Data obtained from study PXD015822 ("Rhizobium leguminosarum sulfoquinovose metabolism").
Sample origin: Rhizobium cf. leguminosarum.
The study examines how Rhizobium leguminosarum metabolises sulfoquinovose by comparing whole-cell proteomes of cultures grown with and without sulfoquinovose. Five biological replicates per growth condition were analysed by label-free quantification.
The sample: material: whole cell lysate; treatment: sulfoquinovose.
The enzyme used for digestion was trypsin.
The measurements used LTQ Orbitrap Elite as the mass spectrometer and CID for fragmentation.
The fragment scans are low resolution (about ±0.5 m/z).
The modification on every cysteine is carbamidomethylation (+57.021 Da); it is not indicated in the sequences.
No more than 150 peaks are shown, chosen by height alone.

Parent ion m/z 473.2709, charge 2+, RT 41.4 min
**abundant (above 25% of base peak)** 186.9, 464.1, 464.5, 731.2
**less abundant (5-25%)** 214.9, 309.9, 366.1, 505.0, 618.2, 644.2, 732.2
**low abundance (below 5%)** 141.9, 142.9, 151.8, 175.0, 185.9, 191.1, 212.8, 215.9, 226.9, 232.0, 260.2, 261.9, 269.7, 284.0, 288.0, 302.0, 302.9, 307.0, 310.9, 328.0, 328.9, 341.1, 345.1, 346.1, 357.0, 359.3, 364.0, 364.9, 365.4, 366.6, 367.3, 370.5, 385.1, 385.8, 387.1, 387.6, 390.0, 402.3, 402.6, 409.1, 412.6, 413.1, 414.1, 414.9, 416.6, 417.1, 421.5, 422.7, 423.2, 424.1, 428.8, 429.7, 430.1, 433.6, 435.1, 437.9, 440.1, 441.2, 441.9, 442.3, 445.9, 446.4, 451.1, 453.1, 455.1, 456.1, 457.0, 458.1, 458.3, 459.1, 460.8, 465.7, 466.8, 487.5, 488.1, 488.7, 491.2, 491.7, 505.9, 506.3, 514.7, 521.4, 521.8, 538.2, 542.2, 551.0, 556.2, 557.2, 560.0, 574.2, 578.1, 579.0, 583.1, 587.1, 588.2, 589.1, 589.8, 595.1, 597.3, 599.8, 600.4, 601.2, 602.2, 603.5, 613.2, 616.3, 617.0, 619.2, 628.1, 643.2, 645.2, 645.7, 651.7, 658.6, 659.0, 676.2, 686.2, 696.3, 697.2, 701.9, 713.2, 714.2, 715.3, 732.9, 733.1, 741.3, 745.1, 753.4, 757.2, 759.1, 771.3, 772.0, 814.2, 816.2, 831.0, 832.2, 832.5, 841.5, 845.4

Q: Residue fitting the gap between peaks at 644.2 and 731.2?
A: A residue mass of 87.0, that of serine (S), matches the observed gap of 87.0.

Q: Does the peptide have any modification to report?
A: Modifications to report: none.

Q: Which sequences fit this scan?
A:
1. TLSGELIGR - 0.99

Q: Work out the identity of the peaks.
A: 232.0 = y2, 345.1 = y3, 458.1 = y4, 644.2 = y6, 731.2 = y7, 366.1 = y7++, 302.0 = b3, 601.2 = b6, 441.2 = y4-NH3, 357.0 = y7-H2O++, 186.9 = a2, 214.9 = b2 or y2-NH3, 464.1 = prec-H2O++, 602.2 = b6 isotope, 645.2 = y6 isotope, 732.2 = y7 isotope

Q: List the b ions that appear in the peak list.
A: b3 and b6.

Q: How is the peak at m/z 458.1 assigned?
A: That's y4 at m/z 458.1, in other words the last 4 residues (LIGR), charge 1+.

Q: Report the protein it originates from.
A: Short-chain dehydrogenase (A4A59_10845, A0A154IP85, Rhizobium leguminosarum), residues 163 to 171 (shared; other genes: 13).